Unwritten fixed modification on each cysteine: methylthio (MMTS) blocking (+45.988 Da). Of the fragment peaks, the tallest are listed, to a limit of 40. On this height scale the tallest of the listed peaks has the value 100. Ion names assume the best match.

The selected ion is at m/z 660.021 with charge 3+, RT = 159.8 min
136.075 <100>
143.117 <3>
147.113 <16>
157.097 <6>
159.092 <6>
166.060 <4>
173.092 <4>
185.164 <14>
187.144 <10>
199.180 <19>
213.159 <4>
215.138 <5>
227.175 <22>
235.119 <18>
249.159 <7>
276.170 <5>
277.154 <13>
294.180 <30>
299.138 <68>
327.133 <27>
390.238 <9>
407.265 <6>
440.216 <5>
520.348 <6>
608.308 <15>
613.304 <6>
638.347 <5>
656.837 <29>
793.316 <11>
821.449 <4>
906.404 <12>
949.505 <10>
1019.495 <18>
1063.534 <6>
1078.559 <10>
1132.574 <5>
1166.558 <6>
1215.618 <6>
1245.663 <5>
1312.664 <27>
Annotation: 147.113 -> y1; 294.180 -> y2; 407.265 -> y3; 520.348 -> y4; 821.449 -> y6; 949.505 -> y7; 1078.559 -> y8; 1215.618 -> y9; 608.308 -> y9(2+); 1312.664 -> y10; 656.837 -> y10(2+); 327.133 -> b2; 440.216 -> b3; 276.170 -> y2-H2O; 277.154 -> y2-NH3; 390.238 -> y3-NH3; 299.138 -> a2; 199.180 -> IL-CO internal; 227.175 -> IL internal; 235.119 -> PH internal; 136.075 -> imm(Y); 159.092 -> imm(W)
Top hit: YYILIPHEQWDLIFK (prob. 99%)
Modified residues: none; Cleavages seen: 11 of 14; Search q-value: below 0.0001; Protein's organism: Saccharomyces cerevisiae; Observed mass: 1977.041 Da; Residues the ladder does not order: W10-D11

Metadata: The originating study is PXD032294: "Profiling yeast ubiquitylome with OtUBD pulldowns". The sample was taken from Saccharomyces cerevisiae. Proteolysis: trypsin. Acquisition instrument: Q Exactive.